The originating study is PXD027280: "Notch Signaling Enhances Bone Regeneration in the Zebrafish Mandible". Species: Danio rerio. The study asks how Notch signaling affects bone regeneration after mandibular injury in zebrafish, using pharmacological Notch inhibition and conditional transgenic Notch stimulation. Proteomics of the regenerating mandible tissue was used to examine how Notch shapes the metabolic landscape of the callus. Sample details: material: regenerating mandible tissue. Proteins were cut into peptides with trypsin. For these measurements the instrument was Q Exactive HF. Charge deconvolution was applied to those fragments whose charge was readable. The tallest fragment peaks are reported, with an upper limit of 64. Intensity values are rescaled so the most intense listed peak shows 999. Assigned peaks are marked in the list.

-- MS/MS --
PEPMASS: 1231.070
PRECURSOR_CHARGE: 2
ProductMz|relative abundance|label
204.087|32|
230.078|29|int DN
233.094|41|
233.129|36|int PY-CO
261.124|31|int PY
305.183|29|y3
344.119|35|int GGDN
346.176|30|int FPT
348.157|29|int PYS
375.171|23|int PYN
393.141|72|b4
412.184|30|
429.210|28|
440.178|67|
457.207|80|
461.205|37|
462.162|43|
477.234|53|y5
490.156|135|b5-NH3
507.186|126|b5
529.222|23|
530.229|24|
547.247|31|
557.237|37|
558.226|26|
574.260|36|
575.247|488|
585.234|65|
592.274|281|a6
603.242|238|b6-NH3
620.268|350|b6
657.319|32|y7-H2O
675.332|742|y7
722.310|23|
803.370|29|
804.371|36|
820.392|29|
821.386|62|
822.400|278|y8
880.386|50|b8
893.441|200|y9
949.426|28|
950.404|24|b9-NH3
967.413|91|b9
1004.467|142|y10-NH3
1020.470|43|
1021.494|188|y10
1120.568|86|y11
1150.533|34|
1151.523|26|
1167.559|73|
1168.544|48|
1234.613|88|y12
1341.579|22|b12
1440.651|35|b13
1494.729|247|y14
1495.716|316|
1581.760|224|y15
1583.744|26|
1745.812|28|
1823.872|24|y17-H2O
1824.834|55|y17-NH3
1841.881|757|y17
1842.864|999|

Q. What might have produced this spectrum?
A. YGGDNIPYSPYNVQAFPTGDASK
Posterior probability: 99%